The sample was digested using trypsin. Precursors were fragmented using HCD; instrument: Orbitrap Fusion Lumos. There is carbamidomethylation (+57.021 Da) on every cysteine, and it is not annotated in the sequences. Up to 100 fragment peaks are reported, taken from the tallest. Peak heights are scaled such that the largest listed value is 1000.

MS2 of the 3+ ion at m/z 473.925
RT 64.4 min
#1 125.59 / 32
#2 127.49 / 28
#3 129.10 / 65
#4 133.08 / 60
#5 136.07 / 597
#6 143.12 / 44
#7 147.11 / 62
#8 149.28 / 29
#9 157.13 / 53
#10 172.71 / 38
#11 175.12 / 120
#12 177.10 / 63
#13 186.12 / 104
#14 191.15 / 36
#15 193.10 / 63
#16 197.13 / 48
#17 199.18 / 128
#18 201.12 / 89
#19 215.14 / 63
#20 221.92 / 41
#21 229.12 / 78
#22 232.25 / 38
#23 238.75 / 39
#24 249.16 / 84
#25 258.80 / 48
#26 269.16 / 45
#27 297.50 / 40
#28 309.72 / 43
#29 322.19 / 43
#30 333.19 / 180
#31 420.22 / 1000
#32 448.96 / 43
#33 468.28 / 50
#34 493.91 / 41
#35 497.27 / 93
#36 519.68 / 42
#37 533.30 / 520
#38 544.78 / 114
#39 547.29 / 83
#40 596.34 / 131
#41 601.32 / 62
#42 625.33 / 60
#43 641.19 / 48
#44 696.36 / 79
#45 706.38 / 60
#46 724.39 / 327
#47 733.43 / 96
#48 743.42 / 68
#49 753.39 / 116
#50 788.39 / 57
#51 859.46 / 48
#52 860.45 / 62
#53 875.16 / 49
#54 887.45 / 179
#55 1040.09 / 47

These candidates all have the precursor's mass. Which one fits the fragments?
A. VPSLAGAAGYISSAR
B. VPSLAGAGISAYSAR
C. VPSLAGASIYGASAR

The answer is A, VPSLAGAAGYISSAR. Compare the matched b and y ions: 11 for A, 5 for B and 5 for C.

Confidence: confident
Interpreted peaks:
ion	m/z
imm(Y)	136.07
y1	175.12
b2	197.13
int(SL)	201.12
y3	333.19
y4	420.22
b5	468.28
int(PSLAGA)	497.27
y5	533.30
b7	596.34
y6	696.36
b9-H2O	706.38
b9	724.39
y7	753.39
a10	859.46
b10	887.45